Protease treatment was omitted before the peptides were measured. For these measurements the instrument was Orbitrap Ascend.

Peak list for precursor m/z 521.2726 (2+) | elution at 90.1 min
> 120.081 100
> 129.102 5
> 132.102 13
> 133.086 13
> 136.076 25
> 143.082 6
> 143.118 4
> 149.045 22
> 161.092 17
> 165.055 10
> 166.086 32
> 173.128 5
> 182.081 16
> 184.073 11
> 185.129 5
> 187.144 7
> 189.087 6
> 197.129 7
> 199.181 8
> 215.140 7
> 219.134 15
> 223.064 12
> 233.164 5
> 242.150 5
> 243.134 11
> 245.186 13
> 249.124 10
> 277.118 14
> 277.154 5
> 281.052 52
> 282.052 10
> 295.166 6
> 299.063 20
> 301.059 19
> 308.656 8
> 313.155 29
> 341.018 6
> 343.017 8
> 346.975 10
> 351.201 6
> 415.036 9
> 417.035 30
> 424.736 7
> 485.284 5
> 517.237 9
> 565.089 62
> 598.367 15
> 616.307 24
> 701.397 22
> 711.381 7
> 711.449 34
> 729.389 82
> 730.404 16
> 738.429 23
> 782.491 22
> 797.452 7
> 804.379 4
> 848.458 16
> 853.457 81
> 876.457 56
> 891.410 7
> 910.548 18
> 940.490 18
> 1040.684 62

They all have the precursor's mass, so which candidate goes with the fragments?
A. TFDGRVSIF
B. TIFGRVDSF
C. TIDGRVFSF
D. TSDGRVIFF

D

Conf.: firm, 99%
Ion assignments: 120.081 is F immonium, 161.092 is a2, 166.086 is y1, 189.087 is b2, 308.656 is b6²⁺, 313.155 is y2, 517.237 is b5, 616.307 is b6, 701.397 is a7, 711.381 is b7-H2O, 729.389 is b7, 738.429 is y6, 848.458 is a8, 853.457 is y7, 876.457 is b8, 940.490 is y8